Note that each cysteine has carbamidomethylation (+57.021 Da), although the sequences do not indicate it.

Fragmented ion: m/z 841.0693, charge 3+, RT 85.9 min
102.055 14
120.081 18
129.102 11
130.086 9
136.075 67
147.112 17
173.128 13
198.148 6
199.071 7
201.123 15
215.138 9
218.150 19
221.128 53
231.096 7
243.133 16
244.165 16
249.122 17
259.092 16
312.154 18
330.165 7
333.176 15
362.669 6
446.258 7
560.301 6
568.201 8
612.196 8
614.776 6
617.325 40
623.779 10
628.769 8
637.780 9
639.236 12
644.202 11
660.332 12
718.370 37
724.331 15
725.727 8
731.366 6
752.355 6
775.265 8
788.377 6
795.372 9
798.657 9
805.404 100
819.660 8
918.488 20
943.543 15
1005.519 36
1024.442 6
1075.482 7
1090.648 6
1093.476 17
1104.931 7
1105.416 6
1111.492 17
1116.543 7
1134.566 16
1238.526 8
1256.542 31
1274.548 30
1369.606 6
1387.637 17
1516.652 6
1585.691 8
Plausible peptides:
1. EELSLAHDESYLESLSTGNLDAK (prob. 99%)
Modified residues: none | Theoretical neutral mass: 2520.1868 Da | Matched intensity: 66% | Backbone bonds with an ion: 14 of 22 | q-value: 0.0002 | Protein's organism: Marchantia polymorpha | Precursor neutral mass: 2520.186 Da | Residues whose order the peaks leave open: L3-S10
Explained peaks:
ion	m/z
y1 +K	147.112
y2 +A	218.150
y3 +D	333.176
y4 +L	446.258
y5 +N	560.301
y6 +G	617.325
y7 +T	718.370
y8 +S	805.404
y9 +L	918.488
y10 +S	1005.519
y11 +E	1134.566
b2 +EE	259.092
b10	1111.492
b11 +Y	1274.548
b11 2+	637.780
b12 +L	1387.637
y1-H2O	129.102
y1-NH3	130.086
y2-NH3	201.123
y8-NH3	788.377
y11-H2O	1116.543
b10-H2O	1093.476
b11-H2O	1256.542
b11-H2O 2+	628.769
b14-H2O	1585.691
a1	102.055
a2	231.096
internal EL-CO	215.138
internal EL	243.133
internal ELS-H2O	312.154
internal ELS	330.165
Imm-Y	136.075

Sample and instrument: Derived from Marchantia polymorpha. The protease used was trypsin. Instrument = Q Exactive Plus; fragmentation = HCD.